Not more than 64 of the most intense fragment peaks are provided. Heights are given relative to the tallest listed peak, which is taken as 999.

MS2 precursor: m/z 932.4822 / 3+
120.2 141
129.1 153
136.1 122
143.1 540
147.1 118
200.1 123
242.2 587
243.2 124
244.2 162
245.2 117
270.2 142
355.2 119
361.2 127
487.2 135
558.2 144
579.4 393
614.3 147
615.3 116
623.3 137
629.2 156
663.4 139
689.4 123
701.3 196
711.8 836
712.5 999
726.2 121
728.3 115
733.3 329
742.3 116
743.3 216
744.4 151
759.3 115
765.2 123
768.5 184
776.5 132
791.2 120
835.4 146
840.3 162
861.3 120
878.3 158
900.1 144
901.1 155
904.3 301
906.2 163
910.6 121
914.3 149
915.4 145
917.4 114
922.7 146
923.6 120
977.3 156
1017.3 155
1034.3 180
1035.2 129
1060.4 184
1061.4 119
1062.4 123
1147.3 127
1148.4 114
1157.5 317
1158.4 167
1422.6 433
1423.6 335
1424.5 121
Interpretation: [Carbamidomethyl]-LVDNDEYAGIIIPPAPPKPDFDVSR [medium]
Interpreted peaks:
711.8	y13++
242.2	a2
143.1	a1
1422.6	y13
579.4	y10++
1423.6	y13 M+1
1157.5	y10
743.3	b6
768.5	y14++
1060.4	y9
1034.3	b9
1158.4	y10 M+1
906.2	b7
878.3	a7
977.3	b8
1017.3	b9-NH3
901.1	y17-H2O++
614.3	b5
835.4	y7
270.2	b2
663.4	y12++
623.3	y5
1035.2	b9 M+1
361.2	y3
1147.3	b10
136.1	immonium Y
726.2	b6-NH3
1061.4	y9 M+1
759.3	y14-H2O++
917.4	b17++
1148.4	b10 M+1

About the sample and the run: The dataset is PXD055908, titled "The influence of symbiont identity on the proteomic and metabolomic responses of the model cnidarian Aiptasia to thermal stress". The sample analysed here came from Exaiptasia diaphana. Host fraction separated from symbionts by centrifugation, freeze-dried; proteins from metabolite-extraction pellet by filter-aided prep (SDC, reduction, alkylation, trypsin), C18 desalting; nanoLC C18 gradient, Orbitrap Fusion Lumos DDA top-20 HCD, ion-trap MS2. Experimental condition: material: host tissue fraction (symbionts removed). The protease used was trypsin. Run on Orbitrap Fusion Lumos, fragmented with HCD. The fragment scans are low resolution (about ±0.5 m/z).